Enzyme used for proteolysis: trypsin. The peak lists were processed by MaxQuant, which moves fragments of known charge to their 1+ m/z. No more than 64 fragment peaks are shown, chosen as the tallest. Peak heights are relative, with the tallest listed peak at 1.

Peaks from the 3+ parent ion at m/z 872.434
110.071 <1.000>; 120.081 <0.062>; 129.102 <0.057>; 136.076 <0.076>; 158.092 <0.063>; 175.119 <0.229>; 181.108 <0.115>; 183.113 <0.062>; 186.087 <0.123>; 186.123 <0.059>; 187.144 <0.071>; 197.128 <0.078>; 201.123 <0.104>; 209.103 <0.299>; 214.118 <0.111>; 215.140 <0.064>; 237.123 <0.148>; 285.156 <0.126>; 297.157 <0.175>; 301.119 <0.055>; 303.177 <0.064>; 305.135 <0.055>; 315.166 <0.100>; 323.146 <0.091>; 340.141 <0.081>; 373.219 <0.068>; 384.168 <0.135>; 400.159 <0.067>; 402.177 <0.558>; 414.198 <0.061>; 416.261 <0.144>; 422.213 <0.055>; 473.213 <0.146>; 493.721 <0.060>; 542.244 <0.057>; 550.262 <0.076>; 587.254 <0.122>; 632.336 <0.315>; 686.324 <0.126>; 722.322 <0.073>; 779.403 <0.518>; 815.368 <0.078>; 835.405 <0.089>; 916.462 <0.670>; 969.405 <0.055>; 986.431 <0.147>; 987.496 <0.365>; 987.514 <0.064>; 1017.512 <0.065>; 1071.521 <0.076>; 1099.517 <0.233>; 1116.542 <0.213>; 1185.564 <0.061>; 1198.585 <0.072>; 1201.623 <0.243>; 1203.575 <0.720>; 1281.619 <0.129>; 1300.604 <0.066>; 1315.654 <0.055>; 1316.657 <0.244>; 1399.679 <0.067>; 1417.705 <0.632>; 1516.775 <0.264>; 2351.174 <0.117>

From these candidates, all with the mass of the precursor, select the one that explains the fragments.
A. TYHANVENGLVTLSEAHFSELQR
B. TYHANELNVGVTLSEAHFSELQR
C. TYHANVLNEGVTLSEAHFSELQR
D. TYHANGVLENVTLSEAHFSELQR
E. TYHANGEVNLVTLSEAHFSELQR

The answer is TYHANVENGLVTLSEAHFSELQR, option A. The b and y ions that match come to 23 for A, 19 for B, 20 for C, 19 for D and 21 for E.

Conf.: secure
Marked peaks: 175.119 [y1], 303.177 [y2], 416.261 [y3], 632.336 [y5], 779.403 [y6], 916.462 [y7], 987.496 [y8], 1116.542 [y9], 1203.575 [y10], 1316.657 [y11], 1417.705 [y12], 1516.775 [y13], 2351.174 [y21], 402.177 [b3], 473.213 [b4], 587.254 [b5], 686.324 [b6], 815.368 [b7], 986.431 [b9], 493.721 [b9++], 1099.517 [b10], 550.262 [b10++], 1198.585 [b11], 158.092 [y1-NH3], 1185.564 [y10-H2O], 384.168 [b3-H2O], 969.405 [b9-NH3], 1281.619 [b12-H2O], 237.123 [a2], 1071.521 [a10], 181.108 [int HA-CO], 183.113 [int VT-H2O], 186.087 [int AN], 186.123 [int NV-CO], 187.144 [int TL-CO], 197.128 [int TL-H2O], 201.123 [int VT], 209.103 [int HA], 214.118 [int NV], 215.140 [int TL], 285.156 [int ANV], 323.146 [int HAN], 414.198 [int ANVE], 422.213 [int HANV], 110.071 [imm. H], 120.081 [imm. F], 136.076 [imm. Y]